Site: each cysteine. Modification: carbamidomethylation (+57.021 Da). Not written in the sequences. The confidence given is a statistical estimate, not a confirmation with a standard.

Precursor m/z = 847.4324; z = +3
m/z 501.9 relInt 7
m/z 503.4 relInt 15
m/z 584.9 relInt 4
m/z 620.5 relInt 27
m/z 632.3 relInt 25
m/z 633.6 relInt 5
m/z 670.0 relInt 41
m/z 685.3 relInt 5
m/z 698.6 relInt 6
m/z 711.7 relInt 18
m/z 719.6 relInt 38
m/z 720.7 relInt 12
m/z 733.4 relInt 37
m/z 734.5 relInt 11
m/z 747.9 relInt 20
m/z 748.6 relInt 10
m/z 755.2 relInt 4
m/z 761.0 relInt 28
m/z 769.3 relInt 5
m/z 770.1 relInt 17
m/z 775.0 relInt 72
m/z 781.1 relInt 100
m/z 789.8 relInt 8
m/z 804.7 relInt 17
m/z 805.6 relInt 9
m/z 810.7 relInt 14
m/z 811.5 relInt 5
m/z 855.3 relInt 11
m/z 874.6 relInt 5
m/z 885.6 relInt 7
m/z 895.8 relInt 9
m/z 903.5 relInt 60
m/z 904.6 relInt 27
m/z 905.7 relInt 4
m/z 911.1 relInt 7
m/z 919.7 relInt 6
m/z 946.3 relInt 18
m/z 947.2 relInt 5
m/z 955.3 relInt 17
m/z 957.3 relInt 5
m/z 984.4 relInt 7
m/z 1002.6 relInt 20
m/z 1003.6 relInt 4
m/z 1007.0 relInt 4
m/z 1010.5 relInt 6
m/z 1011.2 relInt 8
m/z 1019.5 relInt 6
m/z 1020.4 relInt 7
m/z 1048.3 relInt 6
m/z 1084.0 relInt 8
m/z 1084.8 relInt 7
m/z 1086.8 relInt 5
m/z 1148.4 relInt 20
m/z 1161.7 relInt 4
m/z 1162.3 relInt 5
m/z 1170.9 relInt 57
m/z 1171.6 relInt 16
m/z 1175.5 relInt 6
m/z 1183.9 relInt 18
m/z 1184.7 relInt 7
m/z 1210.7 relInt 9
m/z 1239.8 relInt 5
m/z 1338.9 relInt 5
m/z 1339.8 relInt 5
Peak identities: y4 = 503.4, y5 = 632.3, y6 = 733.4, y8 = 903.5, y9 = 1002.6, y9^2 = 501.9, y19^2 = 1086.8, y21^2 = 1170.9, y21^3 = 781.1, b14^2 = 770.1, b18^2 = 955.3, b19^2 = 1019.5, b20^2 = 1084.0, b21^2 = 1148.4, b22^2 = 1183.9, y21-H2O^2 = 1161.7, b13-H2O^2 = 711.7, b14-H2O^2 = 761.0, b15-H2O^2 = 810.7, b17-H2O^2 = 895.8, b18-H2O^2 = 946.3, y6 iso1 = 734.5, y9 iso1 = 1003.6
First choice: TVPACVYTHPEIAVVGLTEEQAR
Probability correct: 99%
Modified residues: only the fixed ones
Precursor mass error: +0.5 ppm
Intensity explained: 53%
Bond coverage: 10 of 22
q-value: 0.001
Source protein: Dihydrolipoyl dehydrogenase (pdhD, Q600F1)
Protein's organism: Mesomycoplasma hyopneumoniae

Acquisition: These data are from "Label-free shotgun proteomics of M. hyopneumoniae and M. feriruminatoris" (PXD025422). Species in the dataset: Mesomycoplasma hyopneumoniae 232 and Mycoplasma feriruminatoris. Sample conditions: strain: 232; material: cells; medium: Hayflick medium without glucose with 0.5% sodium pyruvate; time: 48 h growth. Protein digestion was performed with trypsin. Instrument used: LTQ Orbitrap Velos. Fragmentation used: CID. Expect fragment mass errors of up to 0.5 m/z.